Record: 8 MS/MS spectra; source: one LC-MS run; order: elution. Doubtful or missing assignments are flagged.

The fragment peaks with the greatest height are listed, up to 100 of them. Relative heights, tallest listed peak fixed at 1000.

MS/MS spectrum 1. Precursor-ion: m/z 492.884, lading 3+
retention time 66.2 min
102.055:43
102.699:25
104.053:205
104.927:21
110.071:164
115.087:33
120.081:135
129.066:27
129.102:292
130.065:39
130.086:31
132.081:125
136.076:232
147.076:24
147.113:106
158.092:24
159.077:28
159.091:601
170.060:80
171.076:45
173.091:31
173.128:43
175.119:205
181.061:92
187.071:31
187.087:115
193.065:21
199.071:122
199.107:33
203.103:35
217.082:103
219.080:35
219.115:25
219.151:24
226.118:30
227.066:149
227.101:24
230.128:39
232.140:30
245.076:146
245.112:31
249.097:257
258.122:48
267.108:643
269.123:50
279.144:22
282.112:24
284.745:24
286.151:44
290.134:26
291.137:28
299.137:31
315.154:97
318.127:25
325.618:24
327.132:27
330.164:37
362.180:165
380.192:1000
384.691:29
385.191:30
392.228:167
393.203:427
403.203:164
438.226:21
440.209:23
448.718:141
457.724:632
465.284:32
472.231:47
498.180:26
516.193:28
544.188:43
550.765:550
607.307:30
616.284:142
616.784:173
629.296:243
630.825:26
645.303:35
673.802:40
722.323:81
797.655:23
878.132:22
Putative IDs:
#1 EDMWERPEGGGGR at M+1 0.99
Assigned peaks:
ion	m/z
a1	102.06
imm M	104.05
y1-NH3	158.09
int(EG-CO)	159.08
imm W	159.09
y1	175.12
int(EG)	187.07
int(PE-CO)	199.11
a2	217.08
b2-H2O	227.07
int(PE)	227.10
y2	232.14
b2	245.08
int(ER)	286.15
y7++	315.15
int(MW)	318.13
y8-NH3++	384.69
y8-NH3++ 13C	385.19
y8++	393.20
y5	403.20
y9-H2O++	448.72
y9++	457.72
int(WER)	472.23
b4-H2O	544.19
y10++	550.77
y11++	616.28
y11++ 13C	616.78
y7	629.30
y12++	673.80

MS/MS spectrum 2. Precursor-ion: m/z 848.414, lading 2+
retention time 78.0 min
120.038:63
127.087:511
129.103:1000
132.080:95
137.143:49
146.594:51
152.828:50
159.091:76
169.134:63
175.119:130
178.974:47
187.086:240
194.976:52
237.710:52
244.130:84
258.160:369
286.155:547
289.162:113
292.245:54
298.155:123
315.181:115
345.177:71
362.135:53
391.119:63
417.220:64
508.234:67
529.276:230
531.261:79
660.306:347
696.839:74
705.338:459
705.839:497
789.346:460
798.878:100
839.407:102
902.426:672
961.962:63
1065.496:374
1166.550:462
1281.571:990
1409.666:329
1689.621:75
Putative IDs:
#1 VWKDTYLEENQGGR at M+1 0.99
Assigned peaks:
ion	m/z
imm W	159.09
y1	175.12
int(KD)	244.13
a2	258.16
b2	286.16
y3	289.16
int(WK)	315.18
int(KDT)	345.18
y4	417.22
b4	529.28
y5	531.26
y6	660.31
y12++	705.34
y12++ 13C	705.84
y7	789.35
y8	902.43
y9	1065.50
y10	1166.55
y11	1281.57
y12	1409.67

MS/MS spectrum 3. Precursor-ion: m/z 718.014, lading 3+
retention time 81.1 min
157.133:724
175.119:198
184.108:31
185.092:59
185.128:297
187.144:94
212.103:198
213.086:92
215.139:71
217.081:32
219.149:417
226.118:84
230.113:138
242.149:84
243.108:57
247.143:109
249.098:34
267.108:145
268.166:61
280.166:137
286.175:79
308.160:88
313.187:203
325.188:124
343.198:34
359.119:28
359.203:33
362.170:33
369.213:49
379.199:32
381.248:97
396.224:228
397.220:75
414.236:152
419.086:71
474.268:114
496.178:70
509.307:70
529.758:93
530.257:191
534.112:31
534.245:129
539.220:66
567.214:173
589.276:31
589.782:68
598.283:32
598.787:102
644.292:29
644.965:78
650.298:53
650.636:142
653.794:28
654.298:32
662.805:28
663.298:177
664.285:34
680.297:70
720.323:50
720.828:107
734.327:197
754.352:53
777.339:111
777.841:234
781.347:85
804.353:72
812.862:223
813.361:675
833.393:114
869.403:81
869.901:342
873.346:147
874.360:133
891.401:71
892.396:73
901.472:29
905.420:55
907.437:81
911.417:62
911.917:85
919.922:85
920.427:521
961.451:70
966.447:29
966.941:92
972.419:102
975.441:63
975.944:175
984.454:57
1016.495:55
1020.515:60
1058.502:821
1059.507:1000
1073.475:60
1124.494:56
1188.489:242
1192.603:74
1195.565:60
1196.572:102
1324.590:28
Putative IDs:
#1 ALQTLANDEHPQVAEC[Carbamidomethyl]AQR at M+1 0.95
Assigned peaks:
ion	m/z
a2	157.13
y1	175.12
b2	185.13
int(TLA-H2O)	268.17
int(TLA)	286.18
b3	313.19
int(PQV)	325.19
int(LQT)	343.20
int(NDE)	359.12
b4-H2O	396.22
b4	414.24
int(NDEH)	496.18
b5-H2O	509.31
y9++	529.76
y9++ 13C	530.26
y4	534.25
y10-H2O++	589.28
y10-NH3++	589.78
y10++	598.28
y10++ 13C	598.79
y11-H2O++	653.79
y11-NH3++	654.30
y11++	662.81
y5	663.30
y12++	720.32
y12++ 13C	720.83
y6	734.33
y13++	777.34
y13++ 13C	777.84
y14-NH3++	804.35
y14++	812.86
y14++ 13C	813.36
y7	833.39
y15++	869.40
y15++ 13C	869.90
y16-NH3++	911.42
y16-NH3++ 13C	911.92
y16++	919.92
y16++ 13C	920.43
y8	961.45
y17-NH3++	975.44
y17-NH3++ 13C	975.94
y9	1058.50
y9 13C	1059.51
y10	1195.57
y10 13C	1196.57
y11	1324.59

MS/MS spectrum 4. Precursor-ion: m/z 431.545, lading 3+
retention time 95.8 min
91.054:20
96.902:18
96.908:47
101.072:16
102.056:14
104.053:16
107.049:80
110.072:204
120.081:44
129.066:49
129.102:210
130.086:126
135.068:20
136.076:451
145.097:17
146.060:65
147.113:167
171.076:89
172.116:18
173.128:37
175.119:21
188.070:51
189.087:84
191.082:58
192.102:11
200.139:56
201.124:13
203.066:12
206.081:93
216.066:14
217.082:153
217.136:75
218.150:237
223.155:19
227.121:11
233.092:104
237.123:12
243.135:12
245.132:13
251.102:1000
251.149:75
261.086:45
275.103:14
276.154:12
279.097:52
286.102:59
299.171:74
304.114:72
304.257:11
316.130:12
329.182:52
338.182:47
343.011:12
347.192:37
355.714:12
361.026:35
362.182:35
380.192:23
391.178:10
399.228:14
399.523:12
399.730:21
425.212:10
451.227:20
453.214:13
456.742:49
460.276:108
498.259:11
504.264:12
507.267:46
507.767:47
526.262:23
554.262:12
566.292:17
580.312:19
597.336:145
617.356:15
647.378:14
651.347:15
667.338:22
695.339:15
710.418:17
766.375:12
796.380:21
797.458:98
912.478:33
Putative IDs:
#1 DYTDSLHLEAK at M+1 0.99
Assigned peaks:
ion	m/z
imm E	102.06
imm H	110.07
y1-H2O	129.10
y1-NH3	130.09
imm Y	136.08
y1	147.11
int(TD-CO)	189.09
y2-H2O	200.14
y2-NH3	201.12
int(DS)	203.07
int(TD)	217.08
y2	218.15
int(LH-CO)	223.16
int(LE)	243.14
a2	251.10
int(LH)	251.15
b2-H2O	261.09
b2	279.10
int(TDS-H2O)	286.10
y5++	299.17
int(TDS)	304.11
y3-H2O	329.18
int(SLH)	338.18
y3	347.19
y6++	355.71
int(HLE-H2O)	362.18
int(HLE)	380.19
y7++	399.23
y7++ 13C	399.73
int(HLEA)	451.23
y8++	456.74
y4	460.28
y9-H2O++	498.26
y9++	507.27
y9++ 13C	507.77
y5-NH3	580.31
y5	597.34
y6	710.42
y7	797.46
y8	912.48

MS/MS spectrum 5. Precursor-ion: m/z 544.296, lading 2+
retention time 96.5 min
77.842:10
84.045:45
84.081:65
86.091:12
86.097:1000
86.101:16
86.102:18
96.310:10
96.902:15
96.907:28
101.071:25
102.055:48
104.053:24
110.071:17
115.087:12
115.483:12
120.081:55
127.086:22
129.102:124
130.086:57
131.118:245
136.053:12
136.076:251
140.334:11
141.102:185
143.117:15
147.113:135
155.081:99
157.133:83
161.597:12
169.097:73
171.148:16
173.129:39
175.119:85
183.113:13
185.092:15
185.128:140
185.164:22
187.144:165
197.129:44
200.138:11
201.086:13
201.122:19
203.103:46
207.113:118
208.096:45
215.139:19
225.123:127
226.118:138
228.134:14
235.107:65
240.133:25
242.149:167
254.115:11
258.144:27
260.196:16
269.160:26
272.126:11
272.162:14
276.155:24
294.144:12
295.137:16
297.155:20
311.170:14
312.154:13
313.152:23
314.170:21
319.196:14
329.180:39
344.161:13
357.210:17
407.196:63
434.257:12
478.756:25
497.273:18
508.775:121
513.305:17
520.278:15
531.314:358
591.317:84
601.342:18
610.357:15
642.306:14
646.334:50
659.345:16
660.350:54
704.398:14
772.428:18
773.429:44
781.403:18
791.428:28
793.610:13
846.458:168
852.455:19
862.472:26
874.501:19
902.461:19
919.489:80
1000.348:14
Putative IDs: no confident match

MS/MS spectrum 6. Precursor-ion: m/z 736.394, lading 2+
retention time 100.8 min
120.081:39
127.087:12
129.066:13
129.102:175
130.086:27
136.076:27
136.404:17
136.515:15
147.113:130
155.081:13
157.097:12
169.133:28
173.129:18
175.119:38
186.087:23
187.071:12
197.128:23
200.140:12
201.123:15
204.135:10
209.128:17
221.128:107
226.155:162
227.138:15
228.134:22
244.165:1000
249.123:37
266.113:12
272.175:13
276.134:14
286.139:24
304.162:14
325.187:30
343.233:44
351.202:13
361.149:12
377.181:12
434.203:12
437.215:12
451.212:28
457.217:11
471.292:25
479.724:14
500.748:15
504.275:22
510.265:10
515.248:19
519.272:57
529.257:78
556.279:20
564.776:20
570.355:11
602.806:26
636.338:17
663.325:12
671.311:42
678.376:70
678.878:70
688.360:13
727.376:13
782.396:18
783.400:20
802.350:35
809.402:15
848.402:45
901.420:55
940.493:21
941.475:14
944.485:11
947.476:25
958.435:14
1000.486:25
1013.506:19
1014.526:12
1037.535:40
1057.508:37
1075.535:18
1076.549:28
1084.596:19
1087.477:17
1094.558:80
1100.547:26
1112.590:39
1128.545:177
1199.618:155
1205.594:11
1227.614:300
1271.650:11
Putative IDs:
#1 DGQRVDMVVGAVPK at M+1 0.99
Assigned peaks:
ion	m/z
int(GA)	129.07
y1-H2O	129.10
y1-NH3	130.09
y1	147.11
int(VG)	157.10
int(VP-CO)	169.13
int(GQ)	186.09
int(VP)	197.13
y2-H2O	226.16
y2-NH3	227.14
int(VGA)	228.13
y2	244.17
int(GAVP)	325.19
y3	343.23
b8++	451.21
b4	457.22
y5	471.29
b9++	500.75
b10++	529.26
b5	556.28
b11++	564.78
y6	570.36
b6	671.31
y13++	678.38
y13++ 13C	678.88
parent-NH3++	727.38
b7	802.35
b8	901.42
b9	1000.49
b10	1057.51
a11	1100.55
b11	1128.55
a12	1199.62
b12	1227.61

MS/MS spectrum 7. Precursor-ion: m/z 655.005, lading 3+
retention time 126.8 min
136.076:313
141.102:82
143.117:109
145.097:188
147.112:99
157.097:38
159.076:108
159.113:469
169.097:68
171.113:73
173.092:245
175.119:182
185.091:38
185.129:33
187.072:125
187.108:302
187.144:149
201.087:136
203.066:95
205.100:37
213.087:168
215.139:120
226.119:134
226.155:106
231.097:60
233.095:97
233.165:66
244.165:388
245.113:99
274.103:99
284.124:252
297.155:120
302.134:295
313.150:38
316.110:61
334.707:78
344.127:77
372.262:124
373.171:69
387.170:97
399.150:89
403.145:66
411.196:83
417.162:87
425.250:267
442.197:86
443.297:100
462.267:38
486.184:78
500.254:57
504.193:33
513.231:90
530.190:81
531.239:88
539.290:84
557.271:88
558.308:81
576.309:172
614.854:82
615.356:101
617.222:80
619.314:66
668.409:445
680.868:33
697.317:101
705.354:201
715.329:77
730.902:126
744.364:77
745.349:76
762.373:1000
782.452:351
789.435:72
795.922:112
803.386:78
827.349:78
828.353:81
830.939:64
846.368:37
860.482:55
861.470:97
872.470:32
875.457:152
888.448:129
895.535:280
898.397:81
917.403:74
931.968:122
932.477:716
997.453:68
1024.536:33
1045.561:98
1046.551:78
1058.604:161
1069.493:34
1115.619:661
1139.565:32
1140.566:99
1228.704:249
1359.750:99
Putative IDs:
#1 VSDAETMLGYINPQAKPK at M+1 0.99
Assigned peaks:
ion	m/z
imm Y	136.08
y1	147.11
a2	159.11
b2-H2O	169.10
b2	187.11
y2-H2O	226.16
y2	244.17
int(SDA)	274.10
b3-H2O	284.12
int(PQA)	297.16
b3	302.13
y6++	334.71
y3	372.26
b4	373.17
int(SDAE)	403.15
int(NPQA)	411.20
int(DAET)	417.16
int(PQAK)	425.25
y4	443.30
y10++	558.31
y11++	614.85
y11++ 13C	615.36
y6	668.41
y13++	730.90
y7	782.45
y15++	830.94
y16++	888.45
y8	895.54
y17++	931.97
y17++ 13C	932.48
y9	1058.60
y10	1115.62
y11	1228.70
y12	1359.75

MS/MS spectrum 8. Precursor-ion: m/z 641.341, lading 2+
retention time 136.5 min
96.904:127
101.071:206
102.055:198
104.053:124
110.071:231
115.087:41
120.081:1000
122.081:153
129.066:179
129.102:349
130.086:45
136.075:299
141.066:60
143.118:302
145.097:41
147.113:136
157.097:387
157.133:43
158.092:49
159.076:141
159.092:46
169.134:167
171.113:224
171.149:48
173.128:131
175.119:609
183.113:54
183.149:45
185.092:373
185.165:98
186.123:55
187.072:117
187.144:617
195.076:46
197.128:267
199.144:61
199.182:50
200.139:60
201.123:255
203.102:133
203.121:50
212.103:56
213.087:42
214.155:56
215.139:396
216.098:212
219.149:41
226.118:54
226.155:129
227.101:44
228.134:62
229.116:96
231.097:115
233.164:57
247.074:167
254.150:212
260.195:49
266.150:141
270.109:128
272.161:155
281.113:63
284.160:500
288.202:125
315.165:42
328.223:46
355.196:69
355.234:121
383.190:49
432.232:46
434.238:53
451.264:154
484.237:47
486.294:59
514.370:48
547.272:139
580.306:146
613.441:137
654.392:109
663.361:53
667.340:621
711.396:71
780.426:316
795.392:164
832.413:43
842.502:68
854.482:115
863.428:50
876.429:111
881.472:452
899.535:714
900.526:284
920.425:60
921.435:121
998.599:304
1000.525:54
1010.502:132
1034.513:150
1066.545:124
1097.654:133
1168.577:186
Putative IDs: not identified

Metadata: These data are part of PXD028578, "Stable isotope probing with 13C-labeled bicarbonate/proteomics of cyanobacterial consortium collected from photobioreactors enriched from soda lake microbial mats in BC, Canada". Digestion: trypsin. Which instrument and fragmentation? Q Exactive and HCD.